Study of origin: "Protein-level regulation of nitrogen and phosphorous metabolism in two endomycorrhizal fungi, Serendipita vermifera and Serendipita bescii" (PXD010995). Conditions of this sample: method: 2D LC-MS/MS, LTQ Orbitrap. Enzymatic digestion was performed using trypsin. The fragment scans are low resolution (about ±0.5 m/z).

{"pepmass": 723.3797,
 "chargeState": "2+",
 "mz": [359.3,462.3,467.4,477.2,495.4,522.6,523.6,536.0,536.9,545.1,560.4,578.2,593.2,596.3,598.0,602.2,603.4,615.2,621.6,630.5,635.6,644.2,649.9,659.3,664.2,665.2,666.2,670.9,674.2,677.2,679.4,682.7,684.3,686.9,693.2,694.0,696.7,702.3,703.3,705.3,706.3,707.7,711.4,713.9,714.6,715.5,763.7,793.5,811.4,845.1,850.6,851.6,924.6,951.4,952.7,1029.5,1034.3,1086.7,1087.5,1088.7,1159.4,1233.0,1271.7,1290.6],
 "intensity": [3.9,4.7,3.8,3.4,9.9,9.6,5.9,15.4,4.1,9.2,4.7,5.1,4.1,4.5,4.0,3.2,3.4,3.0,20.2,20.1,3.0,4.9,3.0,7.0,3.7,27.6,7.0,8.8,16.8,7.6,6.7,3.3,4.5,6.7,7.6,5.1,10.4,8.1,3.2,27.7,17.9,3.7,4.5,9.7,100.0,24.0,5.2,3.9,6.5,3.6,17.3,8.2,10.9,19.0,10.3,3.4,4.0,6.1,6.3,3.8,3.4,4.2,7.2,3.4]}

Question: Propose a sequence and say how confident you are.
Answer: {"VSGGGHTSQIYAIR": 0.99}

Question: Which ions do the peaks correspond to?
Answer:
359.3 → y3
467.4 → a6
477.2 → b6-H2O
495.4 → b6
545.1 → y9^2
596.3 → b7
621.6 → y12-H2O^2
630.5 → y12^2
635.6 → y5
674.2 → y13^2
714.6 → precursor-H2O^2
793.5 → b9-H2O
811.4 → b9
850.6 → y7
851.6 → y7+i
924.6 → b10
1087.5 → b11
1271.7 → b13

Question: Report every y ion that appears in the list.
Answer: y3, y5, y7, y9, y12 and y13.

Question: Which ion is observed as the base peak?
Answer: Ion: precursor-H2O^2. m/z: 714.6. Corresponds to the whole peptide after loss of water.